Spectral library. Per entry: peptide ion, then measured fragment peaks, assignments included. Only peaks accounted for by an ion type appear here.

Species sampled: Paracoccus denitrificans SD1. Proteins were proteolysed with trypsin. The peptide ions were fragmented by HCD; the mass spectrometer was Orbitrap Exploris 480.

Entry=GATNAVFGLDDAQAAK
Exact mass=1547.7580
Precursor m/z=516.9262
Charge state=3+
# m/z	abundance	annotation
120.081	98	immonium F
129.066	15	b2
129.103	12	y1-H2O
130.086	12	y1-NH3
147.113	22	y1
218.150	15	y2
287.135	26	internal-ATN
289.187	24	y3
398.166	14	b5-NH3
415.193	20	b5
417.245	13	y4
488.283	34	y5
496.252	12	b6-H2O
603.310	41	y6
700.337	18	b8-H2O
718.336	100	y7
888.440	40	y9
1035.508	26	y10
Match probability: 0.99

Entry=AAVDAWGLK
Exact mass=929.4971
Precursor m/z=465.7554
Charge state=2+
# m/z	abundance	annotation
72.082	100	immonium V
84.081	1	immonium K-NH3
115.087	89	a2
129.102	5	y1-H2O
130.086	1	y1-NH3
143.081	62	b2
143.118	16	internal-AV-CO
147.113	9	y1
159.092	8	immonium W
171.113	9	internal-AV
187.107	5	internal-VD-CO
215.103	9	internal-VD
242.150	5	b3
244.108	1	internal-WG
258.124	1	internal-AW
260.197	5	y2
286.140	3	internal-AVD
315.145	3	internal-AWG
317.219	23	y3
357.178	3	b4
394.718	1	y7^2
430.173	13	internal-DAWG
503.297	12	y4
574.334	25	y5
671.348	3	y6-H2O
689.361	71	y6
788.430	44	y7
859.462	8	y8
Match probability: 0.99

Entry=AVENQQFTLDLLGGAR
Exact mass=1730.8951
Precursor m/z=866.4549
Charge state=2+
# m/z	abundance	annotation
143.118	31	a2
171.113	30	b2
175.119	9	y1
226.082	12	internal-EN-H2O
243.108	12	internal-NQ
244.093	10	internal-EN
300.156	11	b3
303.178	8	y3
354.141	14	internal-ENQ-H2O
360.199	49	y4
371.166	10	internal-NQQ
372.151	10	internal-ENQ
414.198	14	b4
473.282	24	y5
525.230	11	b5-NH3
542.256	17	b5
586.367	30	y6
650.855	10	y12-H2O^2
653.286	11	b6-NH3
670.312	6	b6
701.395	45	y7
814.477	32	y8
915.525	85	y9
1044.579	5	y10-H2O
1062.594	100	y10
1172.636	5	y11-H2O
1173.630	15	y11-NH3
1190.653	60	y11
1301.688	8	y12-NH3
1318.714	17	y12
1432.753	17	y13
1544.777	4	y14-NH3
1561.800	8	y14
Match probability: 0.99